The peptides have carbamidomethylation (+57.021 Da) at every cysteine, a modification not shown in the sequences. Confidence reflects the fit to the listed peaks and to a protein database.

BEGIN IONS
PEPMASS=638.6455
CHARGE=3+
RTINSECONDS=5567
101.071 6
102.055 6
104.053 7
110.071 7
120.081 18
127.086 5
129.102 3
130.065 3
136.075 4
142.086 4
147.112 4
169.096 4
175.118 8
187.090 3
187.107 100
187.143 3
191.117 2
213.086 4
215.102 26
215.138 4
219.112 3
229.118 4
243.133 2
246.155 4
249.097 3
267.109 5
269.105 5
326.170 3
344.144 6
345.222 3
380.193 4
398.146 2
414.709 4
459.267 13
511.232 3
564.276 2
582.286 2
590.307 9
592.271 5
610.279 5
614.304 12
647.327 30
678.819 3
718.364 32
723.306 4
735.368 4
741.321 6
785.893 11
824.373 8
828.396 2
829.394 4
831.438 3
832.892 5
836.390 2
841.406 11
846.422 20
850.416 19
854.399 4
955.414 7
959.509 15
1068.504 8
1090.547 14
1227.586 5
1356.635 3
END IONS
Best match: DVETLEHMLQAGMNVAR (0.99)
Chemical formula: C79H132N24O27S2 | Calculated monoisotopic mass: 1912.9135 Da | Bonds covered: 15 of 16 | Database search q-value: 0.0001 | Precursor neutral mass: 1912.915 Da
Peaks accounted for: a2 at 187.11 | y7 at 718.36 | y6 at 647.33 | b2 at 215.10 | y8 at 846.42 | y15++ at 850.42 | y9 at 959.51 | y10 at 1090.55 | y4 at 459.27 | y11++ at 614.30 | y15-H2O++ at 841.41 | y14++ at 785.89 | y5 at 590.31 | y1 at 175.12 | b9 at 1068.50 | b7 at 824.37 | b8 at 955.41 | imm M at 104.05 | imm H at 110.07 | imm Q at 101.07 | imm E at 102.06 | b3 at 344.14 | internal EH at 267.11 | internal HM at 269.11 | internal LEH at 380.19 | y8-NH3 at 829.39 | internal VE at 229.12 | internal TL at 215.14 | y2 at 246.16 | y13++ at 735.37 | internal EH-H2O at 249.10 | internal TL-CO at 187.14 | y3 at 345.22 | internal LEHM at 511.23 | y12++ at 678.82 | y12 at 1356.64 | internal EHM at 398.15 | internal LE at 243.13

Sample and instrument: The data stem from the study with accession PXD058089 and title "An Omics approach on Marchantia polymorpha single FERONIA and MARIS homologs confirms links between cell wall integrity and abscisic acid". Sample origin: Marchantia polymorpha. The sample: run type: fraction series; material: thallus with rhizoids; pooled conditions: Tak-1, Tak-2, Mpfer-1, Mpmri-1; extract: strong cation exchange fractionation; fraction: SCX fraction 7. Peptides were produced with trypsin as the protease. MS instrument: Q Exactive Plus | fragmentation: HCD.